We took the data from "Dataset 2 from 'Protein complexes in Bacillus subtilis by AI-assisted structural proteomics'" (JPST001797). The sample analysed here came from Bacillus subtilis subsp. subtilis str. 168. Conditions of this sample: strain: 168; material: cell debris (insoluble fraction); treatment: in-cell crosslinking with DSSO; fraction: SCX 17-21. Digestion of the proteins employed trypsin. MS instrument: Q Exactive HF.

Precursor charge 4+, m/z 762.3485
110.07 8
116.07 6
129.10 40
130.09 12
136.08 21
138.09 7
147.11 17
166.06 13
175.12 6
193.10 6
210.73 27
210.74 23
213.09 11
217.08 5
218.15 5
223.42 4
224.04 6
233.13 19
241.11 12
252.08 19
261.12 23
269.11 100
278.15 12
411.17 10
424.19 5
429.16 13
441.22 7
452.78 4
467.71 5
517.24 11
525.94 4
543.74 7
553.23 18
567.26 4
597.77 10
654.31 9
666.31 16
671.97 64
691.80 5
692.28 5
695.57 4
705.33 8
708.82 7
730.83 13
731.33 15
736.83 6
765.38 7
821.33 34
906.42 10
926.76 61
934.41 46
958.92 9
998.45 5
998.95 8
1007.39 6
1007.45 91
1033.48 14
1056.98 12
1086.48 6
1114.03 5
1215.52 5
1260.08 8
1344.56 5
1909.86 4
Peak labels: {"imm(H)": 110.07, "y1-H2O": 129.10, "y1-NH3": 130.09, "imm(Y)": 136.08, "y1": 147.11, "int(PD)": 213.09, "int(ES)": 217.08, "int(PY-CO)": 233.13, "a2": 241.11, "int(PY)": 261.12, "b2": 269.11, "y2": 278.15, "b6^2+": 411.17, "y3-NH3": 424.19, "int(PDES)": 429.16, "y3": 441.22, "b7^2+": 467.71, "b8^2+": 517.24, "y9^2+": 543.74, "y4-NH3": 553.23, "int(PYYEI)": 666.31, "y17^3+": 671.97, "b5": 692.28, "y12^2+": 736.83, "int(PYYEIV)": 765.38, "b6": 821.33, "a7": 906.42, "y23^3+": 926.76, "b7": 934.41, "y16^2+": 958.92, "y17-H2O^2+": 998.45, "y17-NH3^2+": 998.95, "y17^2+": 1007.45, "b8": 1033.48, "y18^2+": 1056.98, "y9": 1086.48, "y10": 1215.52, "y11": 1344.56}
Call: MHPYYEIVPDESIKEEGESDKEYMK
Assignment confidence: 0.99
Also possible: none close
PTMs: none; Precursor mass error: +0.8 ppm; Bond coverage: 13 of 24; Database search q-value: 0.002; Taxon: Bacillus subtilis